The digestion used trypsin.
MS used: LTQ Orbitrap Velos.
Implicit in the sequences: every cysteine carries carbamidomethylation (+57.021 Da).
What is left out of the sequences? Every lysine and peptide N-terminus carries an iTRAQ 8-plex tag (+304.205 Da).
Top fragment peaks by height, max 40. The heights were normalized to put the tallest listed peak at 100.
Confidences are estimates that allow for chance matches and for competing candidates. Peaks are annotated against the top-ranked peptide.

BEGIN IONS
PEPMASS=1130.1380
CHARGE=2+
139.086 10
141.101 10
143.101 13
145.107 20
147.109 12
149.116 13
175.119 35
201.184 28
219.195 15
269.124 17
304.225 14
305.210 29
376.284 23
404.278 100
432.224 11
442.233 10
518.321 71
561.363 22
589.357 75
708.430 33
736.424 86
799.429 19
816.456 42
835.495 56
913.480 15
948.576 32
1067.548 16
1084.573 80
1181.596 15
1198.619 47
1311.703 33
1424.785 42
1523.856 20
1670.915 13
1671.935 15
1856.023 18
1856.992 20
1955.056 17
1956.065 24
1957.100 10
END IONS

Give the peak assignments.
y1 +R (175.119) | y8 (816.456) | y11 +PGN (1084.573) | y12 +N (1198.619) | y13 +I (1311.703) | y14 +L (1424.785) | y15 +V (1523.856) | y16 +F (1670.915) | y18 +NA (1856.023) | b1 +V (404.278) | b2 +N (518.321) | b3 +A (589.357) | b4 +F (736.424) | b5 +V (835.495) | b6 +L (948.576) | y8-NH3 (799.429) | y9-NH3 (913.480) | y11-NH3 (1067.548) | y12-NH3 (1181.596) | a1 (376.284) | a3 (561.363) | a4 (708.430) | internal NPG (269.124) | internal NAFV (432.224) | cleaved tag (305.210)

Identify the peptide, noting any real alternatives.
VNAFVLINPGNPSGTVLSR
ID confidence: 0.99

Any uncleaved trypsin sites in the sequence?
Count: 0.